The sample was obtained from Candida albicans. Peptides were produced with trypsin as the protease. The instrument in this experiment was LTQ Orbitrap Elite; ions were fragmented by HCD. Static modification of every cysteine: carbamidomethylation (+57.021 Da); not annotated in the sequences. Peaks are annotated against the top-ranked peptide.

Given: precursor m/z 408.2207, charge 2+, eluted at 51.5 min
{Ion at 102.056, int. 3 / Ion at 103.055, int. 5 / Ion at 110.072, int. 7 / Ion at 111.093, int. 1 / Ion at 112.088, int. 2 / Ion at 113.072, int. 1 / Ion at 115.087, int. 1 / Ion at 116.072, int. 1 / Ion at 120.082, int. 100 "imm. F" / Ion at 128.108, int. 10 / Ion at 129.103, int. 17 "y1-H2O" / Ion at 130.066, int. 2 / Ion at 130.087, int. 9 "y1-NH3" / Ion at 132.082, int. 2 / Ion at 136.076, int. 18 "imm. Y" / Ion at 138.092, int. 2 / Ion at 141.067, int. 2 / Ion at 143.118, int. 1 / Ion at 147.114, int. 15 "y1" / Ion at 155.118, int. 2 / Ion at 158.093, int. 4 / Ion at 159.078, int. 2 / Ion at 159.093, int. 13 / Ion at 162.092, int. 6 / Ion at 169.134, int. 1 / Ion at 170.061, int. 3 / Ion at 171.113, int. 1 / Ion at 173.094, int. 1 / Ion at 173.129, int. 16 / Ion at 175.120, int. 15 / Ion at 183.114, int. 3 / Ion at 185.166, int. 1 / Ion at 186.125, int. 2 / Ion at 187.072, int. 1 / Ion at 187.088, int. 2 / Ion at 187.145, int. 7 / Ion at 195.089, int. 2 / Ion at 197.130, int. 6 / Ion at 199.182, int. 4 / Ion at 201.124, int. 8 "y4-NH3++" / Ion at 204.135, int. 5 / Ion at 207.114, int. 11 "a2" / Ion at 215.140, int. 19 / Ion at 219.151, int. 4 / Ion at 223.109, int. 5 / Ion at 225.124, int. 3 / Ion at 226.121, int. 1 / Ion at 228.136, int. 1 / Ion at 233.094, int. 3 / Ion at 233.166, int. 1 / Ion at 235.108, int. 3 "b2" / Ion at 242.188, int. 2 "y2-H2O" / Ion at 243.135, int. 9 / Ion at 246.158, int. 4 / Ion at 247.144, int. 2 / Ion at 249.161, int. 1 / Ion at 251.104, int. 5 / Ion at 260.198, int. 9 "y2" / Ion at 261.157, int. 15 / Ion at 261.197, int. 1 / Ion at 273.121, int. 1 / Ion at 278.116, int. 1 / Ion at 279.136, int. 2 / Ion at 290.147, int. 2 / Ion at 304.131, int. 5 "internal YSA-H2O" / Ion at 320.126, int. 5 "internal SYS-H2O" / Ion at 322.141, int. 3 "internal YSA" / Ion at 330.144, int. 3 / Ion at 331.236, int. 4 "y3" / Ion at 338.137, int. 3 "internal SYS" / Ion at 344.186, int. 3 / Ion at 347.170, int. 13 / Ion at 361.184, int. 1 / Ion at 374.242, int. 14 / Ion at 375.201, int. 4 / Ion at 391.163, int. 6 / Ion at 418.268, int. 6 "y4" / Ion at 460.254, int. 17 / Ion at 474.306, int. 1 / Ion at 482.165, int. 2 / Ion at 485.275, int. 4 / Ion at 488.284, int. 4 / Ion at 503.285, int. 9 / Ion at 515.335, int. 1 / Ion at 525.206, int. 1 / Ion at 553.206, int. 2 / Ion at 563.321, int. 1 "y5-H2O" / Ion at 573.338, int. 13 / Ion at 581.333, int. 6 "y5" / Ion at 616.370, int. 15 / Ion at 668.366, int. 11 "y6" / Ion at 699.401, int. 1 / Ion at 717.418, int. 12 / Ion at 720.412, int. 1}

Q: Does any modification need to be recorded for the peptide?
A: No.

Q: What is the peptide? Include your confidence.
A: {"FSYSALK": "99%"}

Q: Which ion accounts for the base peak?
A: m/z: 120.082 | Ion: imm. F | Description: the immonium ion of phenylalanine